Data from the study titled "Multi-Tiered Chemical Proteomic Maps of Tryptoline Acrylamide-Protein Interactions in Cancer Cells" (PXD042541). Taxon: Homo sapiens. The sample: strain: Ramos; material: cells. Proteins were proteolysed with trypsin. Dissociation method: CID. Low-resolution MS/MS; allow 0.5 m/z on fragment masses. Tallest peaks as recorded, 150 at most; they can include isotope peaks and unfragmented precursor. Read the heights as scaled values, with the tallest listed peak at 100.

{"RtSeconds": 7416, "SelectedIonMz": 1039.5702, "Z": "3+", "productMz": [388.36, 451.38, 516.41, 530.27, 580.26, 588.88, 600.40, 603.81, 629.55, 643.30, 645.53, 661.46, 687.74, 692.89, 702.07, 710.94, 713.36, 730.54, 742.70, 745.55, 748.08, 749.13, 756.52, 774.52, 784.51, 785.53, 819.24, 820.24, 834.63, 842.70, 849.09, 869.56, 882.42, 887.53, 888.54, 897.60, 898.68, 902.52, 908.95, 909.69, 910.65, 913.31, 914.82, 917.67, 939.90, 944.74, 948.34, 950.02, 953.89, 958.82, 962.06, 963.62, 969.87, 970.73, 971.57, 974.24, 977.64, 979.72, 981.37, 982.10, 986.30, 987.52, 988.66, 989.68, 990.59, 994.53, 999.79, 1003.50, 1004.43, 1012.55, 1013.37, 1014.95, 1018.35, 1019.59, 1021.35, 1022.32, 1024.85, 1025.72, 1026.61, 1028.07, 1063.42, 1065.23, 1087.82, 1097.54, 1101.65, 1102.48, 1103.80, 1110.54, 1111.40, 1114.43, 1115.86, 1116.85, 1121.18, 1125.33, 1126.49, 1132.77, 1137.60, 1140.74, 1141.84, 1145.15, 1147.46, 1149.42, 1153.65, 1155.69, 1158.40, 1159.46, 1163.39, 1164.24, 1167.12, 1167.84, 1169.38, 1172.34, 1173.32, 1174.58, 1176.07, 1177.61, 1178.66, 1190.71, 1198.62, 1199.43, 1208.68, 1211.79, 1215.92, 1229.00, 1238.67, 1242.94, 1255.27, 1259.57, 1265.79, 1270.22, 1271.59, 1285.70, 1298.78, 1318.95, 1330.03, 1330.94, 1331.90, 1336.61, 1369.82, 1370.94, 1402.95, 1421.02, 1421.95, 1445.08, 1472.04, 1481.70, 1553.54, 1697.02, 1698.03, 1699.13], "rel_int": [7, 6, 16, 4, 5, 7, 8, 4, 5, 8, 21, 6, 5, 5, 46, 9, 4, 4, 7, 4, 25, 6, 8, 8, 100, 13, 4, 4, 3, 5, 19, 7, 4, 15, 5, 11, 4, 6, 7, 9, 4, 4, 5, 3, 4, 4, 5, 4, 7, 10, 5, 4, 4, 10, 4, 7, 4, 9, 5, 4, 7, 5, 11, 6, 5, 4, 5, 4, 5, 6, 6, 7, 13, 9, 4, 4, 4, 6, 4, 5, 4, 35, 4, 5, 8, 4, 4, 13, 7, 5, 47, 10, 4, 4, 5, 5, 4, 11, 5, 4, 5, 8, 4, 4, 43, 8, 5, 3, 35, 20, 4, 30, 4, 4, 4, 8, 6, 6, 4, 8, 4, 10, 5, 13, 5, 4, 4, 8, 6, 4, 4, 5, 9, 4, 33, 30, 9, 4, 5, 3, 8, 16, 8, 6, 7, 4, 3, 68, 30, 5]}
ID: EVFGDLLLTK(tmtpro)PTEASADQLPSPSQLR - 99%
Calculated monoisotopic mass: 3115.6726 Da; Mass error: +5.2 ppm; Explained intensity: 49%; Cleavages seen: 13 of 25; Protein match: 1-phosphatidylinositol 4,5-bisphosphate phosphodiesterase gamma-2 (PLCG2, P16885); Residues: 423-448; Residues whose order the peaks leave open: E1-L6, P11-E13, P20-S21, P22-R26
Annotated peaks: y5 at 600.40; y7 at 784.51; y8 at 897.60; y9 at 1025.72; y10 at 1140.74; y11 at 1211.79; y12 at 1298.78; y13 at 1369.82; y16 at 1697.02; y16++ at 849.09; y17++ at 1065.23; y18++ at 1115.86; y19++ at 1172.34; y20++ at 1229.00; b6 at 661.46; b7 at 774.52; b8 at 887.53; b9 at 988.66; b10 at 1421.02; b18++ at 1110.54; b19++ at 1167.12; b7-H2O at 756.52; b8-H2O at 869.56; b9-H2O at 970.73; b10-H2O at 1402.95; b10-H2O++ at 702.07; b18-H2O++ at 1101.65; b19-H2O++ at 1158.40; y7 M+1 at 785.53; b8 M+1 at 888.54; y8 M+1 at 898.68; b9-H2O M+1 at 971.57; b9 M+1 at 989.68; y9 M+1 at 1026.61; y10 M+1 at 1141.84; y13 M+1 at 1370.94; b10 M+1 at 1421.95; y16 M+1 at 1698.03